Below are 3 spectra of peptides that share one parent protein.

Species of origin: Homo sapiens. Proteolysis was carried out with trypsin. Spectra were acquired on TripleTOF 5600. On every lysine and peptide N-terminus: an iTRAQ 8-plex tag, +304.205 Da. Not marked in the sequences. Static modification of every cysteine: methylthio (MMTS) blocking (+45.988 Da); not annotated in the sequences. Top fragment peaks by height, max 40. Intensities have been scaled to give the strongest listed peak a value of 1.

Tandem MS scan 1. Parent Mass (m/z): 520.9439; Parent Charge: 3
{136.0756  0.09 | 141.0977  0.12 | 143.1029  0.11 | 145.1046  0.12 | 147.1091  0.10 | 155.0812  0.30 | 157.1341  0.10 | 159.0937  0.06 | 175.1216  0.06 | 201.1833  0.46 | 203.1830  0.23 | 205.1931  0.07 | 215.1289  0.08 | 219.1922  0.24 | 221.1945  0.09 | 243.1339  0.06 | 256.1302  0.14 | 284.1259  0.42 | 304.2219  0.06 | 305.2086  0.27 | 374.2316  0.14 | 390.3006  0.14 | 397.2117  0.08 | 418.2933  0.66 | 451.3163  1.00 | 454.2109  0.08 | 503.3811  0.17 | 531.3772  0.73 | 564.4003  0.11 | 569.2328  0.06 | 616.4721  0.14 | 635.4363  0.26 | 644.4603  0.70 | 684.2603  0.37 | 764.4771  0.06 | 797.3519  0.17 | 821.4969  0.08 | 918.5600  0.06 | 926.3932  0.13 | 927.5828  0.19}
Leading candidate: CDDLEALK, 0.99
Matched peaks:
{136.0756  0.09 <?> | 141.0977  0.12 <?> | 143.1029  0.11 <?> | 145.1046  0.12 <?> | 147.1091  0.10 <?> | 155.0812  0.30 <?> | 157.1341  0.10 <?> | 159.0937  0.06 <?> | 175.1216  0.06 <?> | 201.1833  0.46 <?> | 203.1830  0.23 <?> | 205.1931  0.07 <?> | 215.1289  0.08 <?> | 219.1922  0.24 <?> | 221.1945  0.09 <?> | 243.1339  0.06 <?> | 256.1302  0.14 <?> | 284.1259  0.42 <?> | 304.2219  0.06 <?> | 305.2086  0.27 <cleaved tag> | 374.2316  0.14 <y4-NH3²⁺> | 390.3006  0.14 <?> | 397.2117  0.08 <?> | 418.2933  0.66 <?> | 451.3163  1.00 <y1> | 454.2109  0.08 <b1> | 503.3811  0.17 <?> | 531.3772  0.73 <?> | 564.4003  0.11 <y2> | 569.2328  0.06 <b2> | 616.4721  0.14 <?> | 635.4363  0.26 <y3> | 644.4603  0.70 <?> | 684.2603  0.37 <b3> | 764.4771  0.06 <y4> | 797.3519  0.17 <b4> | 821.4969  0.08 <?> | 918.5600  0.06 <?> | 926.3932  0.13 <b5> | 927.5828  0.19 <?>}

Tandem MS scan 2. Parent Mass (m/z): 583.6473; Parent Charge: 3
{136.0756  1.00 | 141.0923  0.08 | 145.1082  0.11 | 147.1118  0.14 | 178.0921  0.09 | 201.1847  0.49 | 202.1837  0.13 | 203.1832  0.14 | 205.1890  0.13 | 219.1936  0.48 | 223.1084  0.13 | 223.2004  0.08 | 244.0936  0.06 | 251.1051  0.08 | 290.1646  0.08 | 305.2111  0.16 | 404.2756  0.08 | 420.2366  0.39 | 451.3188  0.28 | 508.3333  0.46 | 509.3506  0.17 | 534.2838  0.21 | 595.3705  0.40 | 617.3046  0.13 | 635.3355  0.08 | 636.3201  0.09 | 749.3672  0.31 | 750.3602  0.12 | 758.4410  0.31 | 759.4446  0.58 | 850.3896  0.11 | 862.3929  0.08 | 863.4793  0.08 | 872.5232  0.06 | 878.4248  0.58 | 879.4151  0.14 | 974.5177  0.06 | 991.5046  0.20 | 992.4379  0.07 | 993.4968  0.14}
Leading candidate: DNTNEIYSGK, 0.99
Matched peaks:
{136.0756  1.00 <immonium Y> | 141.0923  0.08 <?> | 145.1082  0.11 <?> | 147.1118  0.14 <?> | 178.0921  0.09 <?> | 201.1847  0.49 <?> | 202.1837  0.13 <?> | 203.1832  0.14 <?> | 205.1890  0.13 <?> | 219.1936  0.48 <?> | 223.1084  0.13 <int(YS-CO)> | 223.2004  0.08 <?> | 244.0936  0.06 <int(NE)> | 251.1051  0.08 <int(YS)> | 290.1646  0.08 <?> | 305.2111  0.16 <cleaved tag> | 404.2756  0.08 <?> | 420.2366  0.39 <b1> | 451.3188  0.28 <y1> | 508.3333  0.46 <y2> | 509.3506  0.17 <?> | 534.2838  0.21 <b2> | 595.3705  0.40 <y3> | 617.3046  0.13 <?> | 635.3355  0.08 <b3> | 636.3201  0.09 <?> | 749.3672  0.31 <b4> | 750.3602  0.12 <?> | 758.4410  0.31 <y4> | 759.4446  0.58 <?> | 850.3896  0.11 <?> | 862.3929  0.08 <?> | 863.4793  0.08 <?> | 872.5232  0.06 <?> | 878.4248  0.58 <b5> | 879.4151  0.14 <?> | 974.5177  0.06 <?> | 991.5046  0.20 <b6> | 992.4379  0.07 <?> | 993.4968  0.14 <?>}

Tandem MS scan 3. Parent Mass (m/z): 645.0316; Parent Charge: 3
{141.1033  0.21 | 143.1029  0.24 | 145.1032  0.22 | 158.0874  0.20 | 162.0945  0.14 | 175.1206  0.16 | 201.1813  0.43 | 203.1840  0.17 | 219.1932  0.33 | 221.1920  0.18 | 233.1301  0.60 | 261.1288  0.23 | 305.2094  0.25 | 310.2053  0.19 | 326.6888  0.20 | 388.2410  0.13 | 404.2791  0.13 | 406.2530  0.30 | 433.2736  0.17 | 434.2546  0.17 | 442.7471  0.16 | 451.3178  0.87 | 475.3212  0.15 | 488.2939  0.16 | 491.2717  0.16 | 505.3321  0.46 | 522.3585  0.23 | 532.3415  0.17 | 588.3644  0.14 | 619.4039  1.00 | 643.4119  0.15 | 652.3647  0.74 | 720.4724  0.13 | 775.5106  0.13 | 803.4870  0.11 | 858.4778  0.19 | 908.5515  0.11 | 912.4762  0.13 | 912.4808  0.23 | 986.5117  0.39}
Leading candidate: TVM(ox)PYISTTPAK, 0.99
Matched peaks:
{141.1033  0.21 <?> | 143.1029  0.24 <?> | 145.1032  0.22 <?> | 158.0874  0.20 <?> | 162.0945  0.14 <?> | 175.1206  0.16 <?> | 201.1813  0.43 <?> | 203.1840  0.17 <?> | 219.1932  0.33 <?> | 221.1920  0.18 <?> | 233.1301  0.60 <?> | 261.1288  0.23 <?> | 305.2094  0.25 <?> | 310.2053  0.19 <y3²⁺> | 326.6888  0.20 <?> | 388.2410  0.13 <?> | 404.2791  0.13 <?> | 406.2530  0.30 <b1> | 433.2736  0.17 <?> | 434.2546  0.17 <?> | 442.7471  0.16 <?> | 451.3178  0.87 <y1> | 475.3212  0.15 <?> | 488.2939  0.16 <?> | 491.2717  0.16 <?> | 505.3321  0.46 <b2> | 522.3585  0.23 <y2> | 532.3415  0.17 <?> | 588.3644  0.14 <b3-CH4SO> | 619.4039  1.00 <y3> | 643.4119  0.15 <?> | 652.3647  0.74 <b3> | 720.4724  0.13 <?> | 775.5106  0.13 <?> | 803.4870  0.11 <y5-H2O> | 858.4778  0.19 <?> | 908.5515  0.11 <y6> | 912.4762  0.13 <?> | 912.4808  0.23 <b5> | 986.5117  0.39 <?>}

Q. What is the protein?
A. Integrin beta-1 (ITGB1, P05556).

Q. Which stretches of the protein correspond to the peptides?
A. CDDLEALK (64-71), TVMPYISTTPAK (191-202), DNTNEIYSGK (542-551).

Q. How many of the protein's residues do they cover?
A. The sequence coverage is 30 of 798 residues, equal to 4%.